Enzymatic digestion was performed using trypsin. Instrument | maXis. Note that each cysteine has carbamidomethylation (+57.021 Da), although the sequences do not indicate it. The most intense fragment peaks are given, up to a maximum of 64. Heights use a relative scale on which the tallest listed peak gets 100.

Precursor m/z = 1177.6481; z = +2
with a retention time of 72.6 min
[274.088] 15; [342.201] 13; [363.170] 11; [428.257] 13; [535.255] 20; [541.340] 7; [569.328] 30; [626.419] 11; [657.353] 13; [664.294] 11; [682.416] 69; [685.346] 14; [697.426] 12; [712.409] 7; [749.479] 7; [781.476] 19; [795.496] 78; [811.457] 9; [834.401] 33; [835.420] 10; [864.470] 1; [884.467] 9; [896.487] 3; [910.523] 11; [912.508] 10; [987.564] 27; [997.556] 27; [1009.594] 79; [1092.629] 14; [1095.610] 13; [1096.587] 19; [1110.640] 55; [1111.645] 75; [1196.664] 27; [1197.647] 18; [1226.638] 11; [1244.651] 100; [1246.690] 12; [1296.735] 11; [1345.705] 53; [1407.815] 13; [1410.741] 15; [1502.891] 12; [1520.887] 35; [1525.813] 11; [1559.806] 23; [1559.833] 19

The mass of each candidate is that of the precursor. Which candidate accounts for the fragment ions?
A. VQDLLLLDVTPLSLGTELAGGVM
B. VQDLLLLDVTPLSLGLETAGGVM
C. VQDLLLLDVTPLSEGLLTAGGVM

B fits best. Matched b and y ion counts: 13 for A, 15 for B and 12 for C.

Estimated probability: 99%
Interpreted peaks:
mz,ion
342.201,DLL internal
363.170,y4
535.255,y6
569.328,b5
664.294,y7
682.416,b6
795.496,b7
834.401,y9
910.523,b8
1009.594,b9
1092.629,b10-H2O
1110.640,b10
1111.645,b10 isotope
1226.638,y13-H2O
1244.651,y13
1345.705,y14
1407.815,b13
1502.891,b14-H2O
1520.887,b14
1559.806,y16